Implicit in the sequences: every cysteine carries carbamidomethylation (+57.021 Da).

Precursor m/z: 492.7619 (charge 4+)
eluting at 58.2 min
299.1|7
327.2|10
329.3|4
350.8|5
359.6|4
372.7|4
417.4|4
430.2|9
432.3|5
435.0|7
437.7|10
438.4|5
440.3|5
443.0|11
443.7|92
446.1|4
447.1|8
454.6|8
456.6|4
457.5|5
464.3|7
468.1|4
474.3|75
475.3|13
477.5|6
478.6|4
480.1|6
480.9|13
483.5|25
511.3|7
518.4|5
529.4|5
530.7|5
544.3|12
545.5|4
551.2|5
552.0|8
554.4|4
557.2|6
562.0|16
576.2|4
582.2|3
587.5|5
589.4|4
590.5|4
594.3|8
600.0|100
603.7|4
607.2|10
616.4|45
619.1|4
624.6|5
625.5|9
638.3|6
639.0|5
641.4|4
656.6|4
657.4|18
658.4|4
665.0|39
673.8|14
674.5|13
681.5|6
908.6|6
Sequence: GLNCHVNLIPVNHVPER, highly likely
Modified residues: only the fixed ones; Matched intensity: 27%; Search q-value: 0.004; Observed mass: 1967.018 Da; Residues whose order the peaks leave open: G1-L2, N3-H5, N7-I9, P10-R17
Fragment matches: y15+++ (600.0); y8++ (474.3); b12-H2O++ (657.4); y11+++ (430.2); b5 (582.2)

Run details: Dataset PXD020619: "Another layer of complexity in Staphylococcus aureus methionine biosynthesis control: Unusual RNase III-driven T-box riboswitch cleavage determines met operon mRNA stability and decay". The biological material was derived from Staphylococcus aureus subsp. aureus str. Newman. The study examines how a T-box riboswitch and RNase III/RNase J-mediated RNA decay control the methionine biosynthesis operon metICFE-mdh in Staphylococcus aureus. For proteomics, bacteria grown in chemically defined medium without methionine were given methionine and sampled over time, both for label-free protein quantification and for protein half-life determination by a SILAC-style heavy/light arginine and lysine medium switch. Digestion: trypsin. Precursors were fragmented using CID. Expect fragment mass errors of up to 0.5 m/z.